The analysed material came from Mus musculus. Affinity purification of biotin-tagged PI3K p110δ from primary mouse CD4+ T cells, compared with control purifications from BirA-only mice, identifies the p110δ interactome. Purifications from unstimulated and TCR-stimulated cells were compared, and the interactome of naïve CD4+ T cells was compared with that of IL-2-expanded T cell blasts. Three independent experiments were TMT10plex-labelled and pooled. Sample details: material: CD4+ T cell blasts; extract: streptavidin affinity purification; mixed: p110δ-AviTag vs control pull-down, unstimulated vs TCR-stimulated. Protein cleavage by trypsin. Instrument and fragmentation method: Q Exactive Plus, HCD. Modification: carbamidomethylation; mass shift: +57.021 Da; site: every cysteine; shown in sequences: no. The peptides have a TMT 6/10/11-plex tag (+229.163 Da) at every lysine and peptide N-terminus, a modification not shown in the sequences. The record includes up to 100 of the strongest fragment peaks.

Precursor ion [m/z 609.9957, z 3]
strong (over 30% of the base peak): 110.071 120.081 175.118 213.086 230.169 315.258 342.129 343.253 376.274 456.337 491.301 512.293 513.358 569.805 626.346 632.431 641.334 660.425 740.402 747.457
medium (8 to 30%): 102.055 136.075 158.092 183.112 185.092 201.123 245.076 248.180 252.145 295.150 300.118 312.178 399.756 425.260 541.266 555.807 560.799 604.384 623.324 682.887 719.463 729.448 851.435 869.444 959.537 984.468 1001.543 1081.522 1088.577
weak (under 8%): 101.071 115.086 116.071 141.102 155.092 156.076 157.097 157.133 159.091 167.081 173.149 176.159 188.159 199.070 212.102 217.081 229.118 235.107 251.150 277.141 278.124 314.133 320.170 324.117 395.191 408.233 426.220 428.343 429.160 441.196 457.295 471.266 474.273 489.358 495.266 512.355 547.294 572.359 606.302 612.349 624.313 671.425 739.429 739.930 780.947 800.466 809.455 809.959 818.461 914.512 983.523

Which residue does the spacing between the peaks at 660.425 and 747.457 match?
gap=87.032; residue=serine (S); residue mass=87.032

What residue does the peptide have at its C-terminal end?
Arginine (R).

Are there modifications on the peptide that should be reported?
Modifications to report: none.

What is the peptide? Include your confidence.
IIGFSPDEVESIHR
Posterior probability: 99%

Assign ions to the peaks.
y1: 175.118
y2: 312.178
y3: 425.260
y4: 512.293
y5: 641.334
y6: 740.402
y7: 869.444
y8: 984.468
y9: 1081.522
y9(2+): 541.266
b1: 343.253
b2: 456.337
b3: 513.358
b4: 660.425
b5: 747.457
b7: 959.537
b8: 1088.577
y1-17: 158.092
y2-17: 295.150
y3-17: 408.233
y4-17: 495.266
y5-18: 623.324
y5-17: 624.313
y7-18: 851.435
y7-18(2+): 426.220
b5-18: 729.448
a1: 315.258
a2: 428.343
a4: 632.431
a5: 719.463
int(SP-28): 157.097
int(SP-18): 167.081
int(SI-18): 183.112
int(SP): 185.092
int(ES-18): 199.070
int(SI): 201.123
int(PD): 213.086
int(ES): 217.081
int(EV): 229.118
int(FS): 235.107
int(DE): 245.076
int(IH): 251.150
int(SPD): 300.118
int(PDE-18): 324.117
int(PDE): 342.129
int(SPDE): 429.160
int(PDEV): 441.196
immonium E: 102.055
immonium H: 110.071
immonium F: 120.081
whole tag: 230.169

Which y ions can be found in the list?
y1, y2, y3, y4, y5, y6, y7, y8 and y9.